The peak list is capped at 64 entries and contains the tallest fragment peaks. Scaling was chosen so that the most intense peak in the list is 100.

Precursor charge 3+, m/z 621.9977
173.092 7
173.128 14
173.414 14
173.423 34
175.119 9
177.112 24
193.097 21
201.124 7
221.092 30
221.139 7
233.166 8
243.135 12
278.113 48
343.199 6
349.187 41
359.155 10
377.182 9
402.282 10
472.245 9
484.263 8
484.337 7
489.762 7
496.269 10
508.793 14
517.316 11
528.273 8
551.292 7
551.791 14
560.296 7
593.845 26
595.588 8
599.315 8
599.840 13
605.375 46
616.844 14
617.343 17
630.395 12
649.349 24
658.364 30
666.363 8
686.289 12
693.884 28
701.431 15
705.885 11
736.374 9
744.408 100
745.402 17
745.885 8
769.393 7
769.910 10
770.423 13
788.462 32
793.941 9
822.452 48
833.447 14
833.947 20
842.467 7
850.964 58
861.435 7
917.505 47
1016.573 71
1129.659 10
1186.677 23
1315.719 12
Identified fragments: 173.09 [TA internal]; 173.13 [VT-CO internal]; 175.12 [y1]; 193.10 [a2]; 201.12 [VT internal]; 221.09 [b2]; 278.11 [b3]; 343.20 [DKV internal]; 349.19 [a4]; 359.16 [TAEG internal]; 377.18 [b4]; 402.28 [y3]; 508.79 [y9(2+)]; 593.85 [y11(2+)]; 630.40 [y5]; 658.36 [y12(2+)]; 693.88 [y13(2+)]; 701.43 [y6]; 744.41 [y14(2+)]; 788.46 [y7]; 793.94 [y15(2+)]; 822.45 [y16(2+)]; 850.96 [y17(2+)]; 917.51 [y8]; 1016.57 [y9]; 1129.66 [y10]; 1186.68 [y11]; 1315.72 [y12]
Candidates:
#1 YGGVTAEGIVESALDKVR (very high, 99%)
Calculated monoisotopic mass: 1862.9738 Da
Mass error: -1.4 ppm
Explained intensity: 62%
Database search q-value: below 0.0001
Protein: 4-hydroxy-3-methylbut-2-en-1-yl diphosphate synthase (flavodoxin) (ispG, A0A3E2VGR1)
Taxon: Enterocloster citroniae
Measured neutral mass: 1862.971 Da
Order taken from the database: L14-D15, K16-V17

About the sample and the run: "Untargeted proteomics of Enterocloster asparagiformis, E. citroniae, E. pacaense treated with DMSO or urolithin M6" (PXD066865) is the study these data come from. Experimental condition: material: cell lysate; treatment: vehicle (DMSO); time: 4 h. The proteins had been digested by trypsin. Which instrument? Orbitrap Fusion.